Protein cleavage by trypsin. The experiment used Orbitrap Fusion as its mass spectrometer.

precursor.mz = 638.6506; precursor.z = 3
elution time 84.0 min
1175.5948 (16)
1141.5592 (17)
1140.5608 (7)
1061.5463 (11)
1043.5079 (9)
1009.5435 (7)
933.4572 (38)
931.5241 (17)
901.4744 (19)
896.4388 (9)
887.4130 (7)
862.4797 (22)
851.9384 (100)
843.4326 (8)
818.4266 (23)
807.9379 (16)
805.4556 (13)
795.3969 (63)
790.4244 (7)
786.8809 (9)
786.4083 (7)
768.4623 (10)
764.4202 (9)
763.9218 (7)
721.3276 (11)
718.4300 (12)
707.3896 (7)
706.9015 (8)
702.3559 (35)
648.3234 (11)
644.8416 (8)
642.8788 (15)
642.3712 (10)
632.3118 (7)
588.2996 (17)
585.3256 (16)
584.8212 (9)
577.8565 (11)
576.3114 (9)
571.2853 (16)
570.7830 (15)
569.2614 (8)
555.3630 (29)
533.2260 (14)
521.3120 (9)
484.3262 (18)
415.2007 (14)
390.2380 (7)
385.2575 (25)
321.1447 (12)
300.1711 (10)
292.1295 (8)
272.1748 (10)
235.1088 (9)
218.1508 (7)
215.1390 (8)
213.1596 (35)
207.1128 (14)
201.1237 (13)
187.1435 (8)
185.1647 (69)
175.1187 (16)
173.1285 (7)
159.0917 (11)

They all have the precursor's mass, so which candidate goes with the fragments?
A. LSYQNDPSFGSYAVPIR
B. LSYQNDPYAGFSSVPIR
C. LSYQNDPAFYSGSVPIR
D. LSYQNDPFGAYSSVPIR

LSYQNDPSFGSYAVPIR, candidate A. Number of matched b and y ions: 10 for A, 7 for B, 5 for C and 5 for D.

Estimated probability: 0.99
Interpreted peaks: 173.1285 a2; 175.1187 y1; 201.1237 b2; 292.1295 int SFG; 385.2575 y3; 484.3262 y4; 555.3630 y5; 718.4300 y6; 721.3276 b6; 805.4556 y7; 862.4797 y8; 1009.5435 y9